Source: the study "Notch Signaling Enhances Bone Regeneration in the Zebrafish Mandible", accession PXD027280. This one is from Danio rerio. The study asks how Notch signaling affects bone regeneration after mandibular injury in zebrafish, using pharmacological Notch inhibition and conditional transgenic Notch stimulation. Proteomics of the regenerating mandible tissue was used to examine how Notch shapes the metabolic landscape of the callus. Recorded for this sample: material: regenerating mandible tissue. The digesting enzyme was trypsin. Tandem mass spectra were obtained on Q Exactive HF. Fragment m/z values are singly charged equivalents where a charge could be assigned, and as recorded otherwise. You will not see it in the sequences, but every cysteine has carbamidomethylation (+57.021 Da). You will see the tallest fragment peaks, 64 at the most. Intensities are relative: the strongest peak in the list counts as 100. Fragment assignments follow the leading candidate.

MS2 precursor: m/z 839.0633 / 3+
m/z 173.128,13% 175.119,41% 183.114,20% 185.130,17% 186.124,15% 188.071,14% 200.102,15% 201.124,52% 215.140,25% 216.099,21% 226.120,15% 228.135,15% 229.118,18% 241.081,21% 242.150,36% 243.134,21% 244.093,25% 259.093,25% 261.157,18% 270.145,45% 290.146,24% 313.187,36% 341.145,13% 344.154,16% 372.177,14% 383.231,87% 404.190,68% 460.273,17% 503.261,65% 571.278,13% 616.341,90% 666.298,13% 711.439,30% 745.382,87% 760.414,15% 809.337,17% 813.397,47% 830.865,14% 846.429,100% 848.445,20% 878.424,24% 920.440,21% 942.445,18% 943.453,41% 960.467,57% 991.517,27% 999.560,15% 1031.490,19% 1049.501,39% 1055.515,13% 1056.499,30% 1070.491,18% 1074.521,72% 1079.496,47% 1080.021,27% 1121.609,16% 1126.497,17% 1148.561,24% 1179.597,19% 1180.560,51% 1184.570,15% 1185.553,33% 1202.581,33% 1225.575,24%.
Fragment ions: 175.119 [y1] | 290.146 [y2] | 404.190 [y3] | 503.261 [y4] | 616.341 [y5] | 745.382 [y6] | 846.429 [y7] | 960.467 [y8] | 1074.521 [y9] | 1202.581 [y10] | 185.130 [b2] | 313.187 [b3] | 813.397 [b7] | 1055.515 [b9] | 1184.570 [b10] | 943.453 [y8-NH3] | 1056.499 [y9-H2O] | 1185.553 [y10-NH3] | 200.102 [AQ internal] | 215.140 [LE-CO internal] | 216.099 [NT internal] | 241.081 [EE-H2O internal] | 242.150 [QL internal] | 243.134 [LE internal] | 259.093 [EE internal] | 372.177 [LEE internal]
Assignment: IAQLEEELEEEQNNTELVNDR
Certainty: 0.99
Mods: none | Elemental formula: C103H167N29O44 | Calculated mass: 2514.1722 Da | Mass error: -1.6 ppm | Share of listed intensity explained: 54% | Bonds covered: 15 of 20 | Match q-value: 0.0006 | From protein: Myosin-9 isoform X1 (myh9b, A0AC58J082) | Residues: 1734-1754 | Protein's organism: Danio rerio